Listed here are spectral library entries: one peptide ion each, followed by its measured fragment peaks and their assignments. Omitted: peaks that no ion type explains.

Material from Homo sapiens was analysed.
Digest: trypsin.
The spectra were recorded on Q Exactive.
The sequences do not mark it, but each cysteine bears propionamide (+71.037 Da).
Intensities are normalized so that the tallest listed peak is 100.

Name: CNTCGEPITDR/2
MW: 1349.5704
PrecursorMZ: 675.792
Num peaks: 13
70.066 74 imm P
74.060 20 imm T
86.097 35 imm L/I
102.055 16 imm E
147.058 76 a1
175.119 69 y1
272.069 26 b2-17
289.096 51 b2
373.117 16 b3-17
390.144 36 b3
391.193 32 y3
601.330 100 y5
787.398 31 y7
Probability correct: 0.99